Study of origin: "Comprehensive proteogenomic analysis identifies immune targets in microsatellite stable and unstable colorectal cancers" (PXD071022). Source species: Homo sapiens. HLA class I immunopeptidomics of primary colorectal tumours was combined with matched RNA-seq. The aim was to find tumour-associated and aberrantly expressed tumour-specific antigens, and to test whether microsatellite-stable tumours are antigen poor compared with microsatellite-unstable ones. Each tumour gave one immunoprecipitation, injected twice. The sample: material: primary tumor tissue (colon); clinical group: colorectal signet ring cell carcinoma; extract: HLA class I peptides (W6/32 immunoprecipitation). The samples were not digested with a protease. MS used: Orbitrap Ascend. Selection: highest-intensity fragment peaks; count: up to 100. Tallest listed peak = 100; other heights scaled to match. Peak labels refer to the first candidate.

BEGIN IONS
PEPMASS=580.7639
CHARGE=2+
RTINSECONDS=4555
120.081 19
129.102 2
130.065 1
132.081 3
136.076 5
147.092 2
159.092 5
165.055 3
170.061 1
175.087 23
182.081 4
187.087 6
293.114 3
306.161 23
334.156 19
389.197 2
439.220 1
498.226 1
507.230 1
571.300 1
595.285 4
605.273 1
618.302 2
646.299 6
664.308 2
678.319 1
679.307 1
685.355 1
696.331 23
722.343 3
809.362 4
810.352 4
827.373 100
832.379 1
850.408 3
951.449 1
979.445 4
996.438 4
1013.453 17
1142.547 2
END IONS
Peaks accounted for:
- F immonium, 120.081
- Y immonium, 136.076
- W immonium, 159.092
- y1+, 182.081
- y2-H2O+, 293.114
- a2+, 306.161
- b2+, 334.156
- MTR internal, 389.197
- y7-H2O++, 498.226
- y7++, 507.230
- y4+, 595.285
- y5-H2O+, 678.319
- y5-NH3+, 679.307
- y5+, 696.331
- b5+, 722.343
- y6-H2O+, 809.362
- y6-NH3+, 810.352
- y6+, 827.373
- b6+, 850.408
- a7+, 951.449
- b7+, 979.445
- y7+, 1013.453
Peptide: FWMTRQEY
Confidence in the match: confident, 99%
Modified residues: none | Cleavages seen: 7 of 7 | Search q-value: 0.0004 | Protein's organism: Homo sapiens | Observed mass: 1159.513 Da